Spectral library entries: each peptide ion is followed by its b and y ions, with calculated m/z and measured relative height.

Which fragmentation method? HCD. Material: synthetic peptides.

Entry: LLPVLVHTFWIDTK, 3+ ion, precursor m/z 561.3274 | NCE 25
147.113 | 1 y1 / 227.175 | 15 b2 / 248.160 | 12 y2 / 363.187 | 1 y3
455.737 | 1 y7²⁺ / 476.271 | 1 y4 / 524.267 | 1 y8²⁺ / 573.801 | 1 y9²⁺
630.343 | 8 y10²⁺ / 662.351 | 3 y5 / 679.877 | 5 y11²⁺ / 728.403 | 100 y12²⁺
784.945 | 2 y13²⁺ / 809.419 | 3 y6 / 910.467 | 2 y7 / 1047.526 | 5 y8
1146.594 | 2 y9 / 1259.678 | 1 y10

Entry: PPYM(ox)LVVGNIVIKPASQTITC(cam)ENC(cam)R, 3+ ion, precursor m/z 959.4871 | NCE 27
175.119 | 6 y1 / 449.193 | 7 y3 / 505.212 | 8 b4 / 618.296 | 6 b5
717.364 | 10 b6 / 718.816 | 28 y12²⁺ / 769.444 | 10 b14²⁺ / 782.864 | 19 y13²⁺
816.432 | 10 b7 / 839.313 | 17 y6 / 952.398 | 9 y7 / 987.497 | 39 b9
1053.445 | 13 y8 / 1100.581 | 39 b10 / 1181.504 | 9 y9 / 1199.649 | 32 b11
1268.536 | 14 y10 / 1312.733 | 25 b12 / 1339.573 | 7 y11 / 1436.626 | 100 y12
1564.721 | 12 y13

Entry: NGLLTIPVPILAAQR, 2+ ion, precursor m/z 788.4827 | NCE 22
172.072 | 1 b2 / 175.119 | 1 y1 / 285.156 | 12 b3 / 303.178 | 1 y2
374.215 | 1 y3 / 384.740 | 1 y7²⁺ / 398.240 | 8 b4 / 445.252 | 1 y4
482.801 | 1 y9²⁺ / 499.287 | 7 b5 / 539.343 | 1 y10²⁺ / 558.336 | 1 y5
589.866 | 1 y11²⁺ / 612.372 | 14 b6 / 646.408 | 2 y12²⁺ / 702.951 | 1 y13²⁺
709.424 | 1 b7 / 768.473 | 4 y7 / 808.493 | 1 b8 / 867.541 | 1 y8
964.594 | 100 y9 / 1018.630 | 1 b10 / 1077.678 | 8 y10 / 1131.714 | 1 b11
1178.726 | 13 y11 / 1202.751 | 1 b12 / 1273.788 | 1 b13 / 1291.810 | 6 y12

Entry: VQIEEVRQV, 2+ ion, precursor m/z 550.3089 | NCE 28
118.086 | 1 y1 / 228.134 | 60 b2 / 246.145 | 1 y2 / 341.218 | 6 b3
402.246 | 6 y3 / 427.740 | 1 b7²⁺ / 436.745 | 2 y7²⁺ / 470.261 | 1 b4
491.769 | 15 b8²⁺ / 500.775 | 4 y8²⁺ / 501.314 | 11 y4 / 599.304 | 1 b5
630.357 | 15 y5 / 759.400 | 43 y6 / 854.473 | 3 b7 / 872.484 | 100 y7
982.532 | 1 b8 / 1000.542 | 3 y8

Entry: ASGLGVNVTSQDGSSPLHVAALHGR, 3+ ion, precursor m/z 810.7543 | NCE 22
175.119 | 5 y1 / 216.098 | 11 b3 / 329.182 | 22 b4 / 369.199 | 6 y3
386.203 | 13 b5 / 485.272 | 28 b6 / 624.358 | 6 y6 / 651.357 | 15 y13²⁺
698.383 | 23 b8 / 708.871 | 10 y14²⁺ / 772.900 | 10 y15²⁺ / 816.416 | 39 y16²⁺
866.940 | 94 y17²⁺ / 886.463 | 10 b10 / 916.474 | 36 y18²⁺ / 939.471 | 12 b20²⁺
973.496 | 100 y19²⁺ / 1023.030 | 14 y20²⁺ / 1051.541 | 78 y21²⁺

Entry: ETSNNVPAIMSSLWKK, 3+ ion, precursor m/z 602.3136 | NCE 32
147.113 | 12 y1 / 231.098 | 8 b2 / 275.208 | 11 y2 / 374.721 | 3 y6²⁺
440.241 | 6 y7²⁺ / 461.287 | 12 y3 / 496.784 | 5 y8²⁺ / 532.302 | 5 y9²⁺
546.215 | 7 b5 / 574.371 | 4 y4 / 580.828 | 100 y10²⁺ / 630.363 | 17 y11²⁺
645.284 | 5 b6 / 661.403 | 9 y5 / 687.384 | 5 y12²⁺ / 744.406 | 3 y13²⁺
748.435 | 32 y6 / 787.922 | 3 y14²⁺ / 813.374 | 4 b8 / 879.476 | 38 y7
926.458 | 1 b9 / 992.560 | 16 y8 / 1063.597 | 12 y9 / 1160.650 | 55 y10

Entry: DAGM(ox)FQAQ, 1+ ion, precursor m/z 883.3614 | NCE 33
147.076 | 34 y1 / 187.071 | 9 b2 / 218.114 | 38 y2 / 244.093 | 65 b3
346.172 | 12 y3 / 391.128 | 100 b4 / 493.241 | 17 y4 / 538.197 | 43 b5
640.276 | 7 y5 / 666.255 | 22 b6 / 737.292 | 16 b7 / 768.334 | 5 y7